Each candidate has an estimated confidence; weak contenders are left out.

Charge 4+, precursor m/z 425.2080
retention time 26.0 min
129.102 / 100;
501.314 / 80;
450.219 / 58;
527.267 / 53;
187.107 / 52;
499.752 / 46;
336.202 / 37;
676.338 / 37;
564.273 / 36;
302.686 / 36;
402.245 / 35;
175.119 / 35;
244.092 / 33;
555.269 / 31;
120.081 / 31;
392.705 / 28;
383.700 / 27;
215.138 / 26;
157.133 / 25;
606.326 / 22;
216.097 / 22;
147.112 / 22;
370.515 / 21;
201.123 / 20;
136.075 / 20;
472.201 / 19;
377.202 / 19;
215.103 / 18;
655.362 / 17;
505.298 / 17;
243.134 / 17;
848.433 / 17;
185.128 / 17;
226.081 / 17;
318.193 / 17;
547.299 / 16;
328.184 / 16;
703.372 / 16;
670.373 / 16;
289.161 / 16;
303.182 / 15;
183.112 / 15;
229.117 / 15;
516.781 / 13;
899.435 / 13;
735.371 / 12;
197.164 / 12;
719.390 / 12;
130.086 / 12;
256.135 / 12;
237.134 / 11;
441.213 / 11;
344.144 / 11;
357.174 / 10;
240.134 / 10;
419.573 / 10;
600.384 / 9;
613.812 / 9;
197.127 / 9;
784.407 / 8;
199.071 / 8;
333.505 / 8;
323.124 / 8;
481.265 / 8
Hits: {"NEIDVEVDEKTHNR": "secure"}
Mods: none | Molecular formula: C69H112N22O28 | Intensity explained: 36% | Cleavages seen: 11 of 13 | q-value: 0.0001 | Organism: Toxoplasma gondii | Stretches of unproven order: N1-E2, T11-H12
Peak identities:
129.102 / 100 "?";
501.314 / 80 "?";
450.219 / 58 "y7++";
527.267 / 53 "y4+";
187.107 / 52 "?";
499.752 / 46 "y8++";
336.202 / 37 "?";
676.338 / 37 "?";
564.273 / 36 "y9++";
302.686 / 36 "?";
402.245 / 35 "?";
175.119 / 35 "y1+";
244.092 / 33 "b2+";
555.269 / 31 "y9-H2O++";
120.081 / 31 "?";
392.705 / 28 "y6++";
383.700 / 27 "y6-H2O++";
215.138 / 26 "?";
157.133 / 25 "?";
606.326 / 22 "?";
216.097 / 22 "a2+";
147.112 / 22 "?";
370.515 / 21 "?";
201.123 / 20 "?";
136.075 / 20 "?";
472.201 / 19 "b4+";
377.202 / 19 "?";
215.103 / 18 "?";
655.362 / 17 "y5+";
505.298 / 17 "?";
243.134 / 17 "?";
848.433 / 17 "?";
185.128 / 17 "?";
226.081 / 17 "b2-H2O+";
318.193 / 17 "?";
547.299 / 16 "?";
328.184 / 16 "y5++";
703.372 / 16 "?";
670.373 / 16 "?";
289.161 / 16 "y2+";
303.182 / 15 "?";
183.112 / 15 "?";
229.117 / 15 "?";
516.781 / 13 "?";
899.435 / 13 "y7+";
735.371 / 12 "?";
197.164 / 12 "?";
719.390 / 12 "?";
130.086 / 12 "?";
256.135 / 12 "?";
237.134 / 11 "?";
441.213 / 11 "y7-H2O++";
344.144 / 11 "int(DVE)";
357.174 / 10 "b3+";
240.134 / 10 "?";
419.573 / 10 "?";
600.384 / 9 "?";
613.812 / 9 "y10++";
197.127 / 9 "?";
784.407 / 8 "y6+";
199.071 / 8 "?";
333.505 / 8 "y8+++";
323.124 / 8 "?";
481.265 / 8 "?"

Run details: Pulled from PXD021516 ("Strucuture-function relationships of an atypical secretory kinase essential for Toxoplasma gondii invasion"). Source organism: Toxoplasma gondii GT1. For digestion, trypsin was used. The peptides were measured on Q Exactive Plus.